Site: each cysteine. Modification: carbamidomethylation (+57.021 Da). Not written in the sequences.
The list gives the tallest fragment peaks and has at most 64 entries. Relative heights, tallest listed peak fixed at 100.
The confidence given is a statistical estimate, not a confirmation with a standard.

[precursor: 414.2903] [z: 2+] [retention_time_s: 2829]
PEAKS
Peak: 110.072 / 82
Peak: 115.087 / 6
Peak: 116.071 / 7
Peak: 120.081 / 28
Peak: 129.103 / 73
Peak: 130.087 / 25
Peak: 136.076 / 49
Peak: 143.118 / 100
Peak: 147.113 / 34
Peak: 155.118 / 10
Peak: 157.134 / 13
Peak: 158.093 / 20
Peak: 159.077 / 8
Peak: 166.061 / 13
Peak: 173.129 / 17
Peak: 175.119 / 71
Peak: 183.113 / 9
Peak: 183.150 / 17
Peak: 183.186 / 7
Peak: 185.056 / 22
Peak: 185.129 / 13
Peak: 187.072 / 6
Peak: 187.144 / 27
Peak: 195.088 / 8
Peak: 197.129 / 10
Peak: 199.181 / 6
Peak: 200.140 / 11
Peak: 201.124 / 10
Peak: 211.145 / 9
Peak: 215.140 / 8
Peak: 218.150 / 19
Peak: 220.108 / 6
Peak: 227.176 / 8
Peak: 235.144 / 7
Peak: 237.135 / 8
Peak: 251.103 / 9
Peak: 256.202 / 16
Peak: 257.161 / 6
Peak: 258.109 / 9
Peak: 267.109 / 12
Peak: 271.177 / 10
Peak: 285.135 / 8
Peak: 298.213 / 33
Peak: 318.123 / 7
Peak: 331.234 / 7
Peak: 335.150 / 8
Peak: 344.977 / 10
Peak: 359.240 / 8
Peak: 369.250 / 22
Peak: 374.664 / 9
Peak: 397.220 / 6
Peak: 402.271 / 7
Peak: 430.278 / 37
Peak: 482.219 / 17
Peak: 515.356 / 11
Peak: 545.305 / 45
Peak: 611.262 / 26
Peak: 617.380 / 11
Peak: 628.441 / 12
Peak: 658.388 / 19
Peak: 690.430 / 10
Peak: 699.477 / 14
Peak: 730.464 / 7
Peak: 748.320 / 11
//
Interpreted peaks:
m/z 147.113: y1
m/z 218.150: y2
m/z 331.234: y3
m/z 402.271: y4
m/z 515.356: y5
m/z 628.441: y6
m/z 699.477: y7
m/z 200.140: b2
m/z 129.103: y1-H2O
m/z 130.087: y1-NH3
m/z 201.124: y2-NH3
m/z 183.113: b2-NH3
Hits:
* KALLALAK | 0.90
Elemental formula: C39H74N10O9
Precursor mass error: +2.4 ppm
Share of listed intensity explained: 20%
Backbone bonds with an ion: 7 of 7
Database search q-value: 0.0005
Protein: Annexin A1 (Anxa1, P10107)
Protein positions: 178-185
Protein's organism: Mus musculus
Order not shown by the fragments: none

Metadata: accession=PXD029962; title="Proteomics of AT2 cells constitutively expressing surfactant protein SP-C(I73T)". Source organism: Mus musculus. Cleaved with trypsin. Spectra from Q Exactive HF, fragmentation method HCD.